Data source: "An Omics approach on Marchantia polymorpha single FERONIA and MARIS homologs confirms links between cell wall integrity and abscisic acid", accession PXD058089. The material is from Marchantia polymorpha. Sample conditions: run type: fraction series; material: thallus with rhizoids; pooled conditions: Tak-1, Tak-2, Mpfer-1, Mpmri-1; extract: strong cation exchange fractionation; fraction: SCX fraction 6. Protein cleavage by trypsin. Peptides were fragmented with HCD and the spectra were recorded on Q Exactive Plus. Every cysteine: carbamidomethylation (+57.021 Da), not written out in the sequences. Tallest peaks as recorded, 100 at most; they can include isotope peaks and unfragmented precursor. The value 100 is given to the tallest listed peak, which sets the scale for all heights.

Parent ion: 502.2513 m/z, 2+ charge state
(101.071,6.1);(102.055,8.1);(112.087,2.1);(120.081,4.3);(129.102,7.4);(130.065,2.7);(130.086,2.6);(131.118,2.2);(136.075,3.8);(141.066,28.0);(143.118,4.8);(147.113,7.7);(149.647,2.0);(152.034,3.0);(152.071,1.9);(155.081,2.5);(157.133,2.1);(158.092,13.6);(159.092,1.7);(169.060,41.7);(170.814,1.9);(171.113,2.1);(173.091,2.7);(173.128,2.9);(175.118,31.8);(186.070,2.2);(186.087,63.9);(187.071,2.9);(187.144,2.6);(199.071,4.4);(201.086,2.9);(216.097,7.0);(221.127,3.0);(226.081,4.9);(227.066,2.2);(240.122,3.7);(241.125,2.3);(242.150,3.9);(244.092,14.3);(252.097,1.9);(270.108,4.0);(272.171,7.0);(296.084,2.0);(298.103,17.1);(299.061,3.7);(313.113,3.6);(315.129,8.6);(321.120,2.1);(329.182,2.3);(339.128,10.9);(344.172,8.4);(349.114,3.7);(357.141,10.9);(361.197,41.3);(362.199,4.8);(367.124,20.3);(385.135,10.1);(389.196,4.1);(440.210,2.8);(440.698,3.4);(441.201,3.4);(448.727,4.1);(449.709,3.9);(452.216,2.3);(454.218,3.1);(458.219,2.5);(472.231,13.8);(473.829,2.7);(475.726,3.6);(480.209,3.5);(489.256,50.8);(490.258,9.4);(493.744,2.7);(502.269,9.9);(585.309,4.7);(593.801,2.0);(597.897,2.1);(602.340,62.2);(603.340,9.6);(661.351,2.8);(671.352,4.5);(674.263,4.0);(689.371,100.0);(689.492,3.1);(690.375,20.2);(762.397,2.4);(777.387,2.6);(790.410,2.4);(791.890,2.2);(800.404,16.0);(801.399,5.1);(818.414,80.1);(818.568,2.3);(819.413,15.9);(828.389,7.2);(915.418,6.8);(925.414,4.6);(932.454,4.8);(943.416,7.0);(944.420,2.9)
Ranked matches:
- ANESLQWR, 0.99
PTMs: none; Formula: C43H66N14O14; Share of listed intensity explained: 70%; Source protein: Barwin domain-containing protein (AXG93_673s1200, A0A176WJW5); Residues: 57-64; Neutral mass: 1002.488 Da
Matched peaks: 175.118 -> y1, 361.197 -> y2, 489.256 -> y3, 602.340 -> y4, 689.371 -> y5, 818.414 -> y6, 932.454 -> y7, 186.087 -> b2, 315.129 -> b3, 344.172 -> y2-NH3, 472.231 -> y3-NH3, 585.309 -> y4-NH3, 800.404 -> y6-H2O, 458.219 -> y7-NH3++, 169.060 -> b2-NH3, 298.103 -> b3-NH3, 385.135 -> b4-NH3, 158.092 -> a2, 216.097 -> NE-CO internal, 226.081 -> NE-H2O internal, 242.150 -> LQ internal, 244.092 -> NE internal, 329.182 -> SLQ internal, 101.071 -> imm. Q, 102.055 -> imm. E, 112.087 -> imm. R-NH3, 159.092 -> imm. W, 362.199 -> y2 M+1, 490.258 -> y3 M+1, 603.340 -> y4 M+1, 690.375 -> y5 M+1, 819.413 -> y6 M+1